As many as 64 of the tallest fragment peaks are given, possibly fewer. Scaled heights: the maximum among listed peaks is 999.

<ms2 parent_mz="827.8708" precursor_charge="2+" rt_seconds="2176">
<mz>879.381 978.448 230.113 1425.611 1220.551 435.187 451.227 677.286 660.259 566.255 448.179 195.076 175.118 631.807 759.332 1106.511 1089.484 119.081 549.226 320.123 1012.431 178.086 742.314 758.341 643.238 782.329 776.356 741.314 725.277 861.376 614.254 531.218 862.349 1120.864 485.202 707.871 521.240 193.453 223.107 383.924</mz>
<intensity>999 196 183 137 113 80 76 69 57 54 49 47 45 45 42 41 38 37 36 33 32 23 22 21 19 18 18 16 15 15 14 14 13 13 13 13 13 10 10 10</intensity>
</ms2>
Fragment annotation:
* 175.118 = y1
* 435.187 = b3
* 451.227 = y3
* 531.218 = b4-18
* 549.226 = b4
* 566.255 = y4
* 660.259 = b5-17
* 677.286 = b5
* 758.341 = b6-18
* 759.332 = b6-17
* 776.356 = b6
* 782.329 = y6
* 861.376 = y7-18
* 862.349 = y7-17
* 879.381 = y7
* 978.448 = y8
* 1089.484 = b9
* 1106.511 = y9
* 1220.551 = y10
Proposed peptide: [Acetyl]-TQYNQVPSEDFER
Confidence: 0.99
Elemental formula: C71H103N19O27
Theoretical neutral mass: 1653.7271 Da
Error: -0.0 ppm
Bonds covered: 8 of 12
Source protein: Coxsackievirus and adenovirus receptor (CXADR, P78310)
Observed mass: 1653.727 Da
Residues whose order the peaks leave open: T1-Y3, S8-E9, F11-E12

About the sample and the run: The biological material was derived from Homo sapiens. The proteins underwent trypsin digestion. Frag. method: HCD.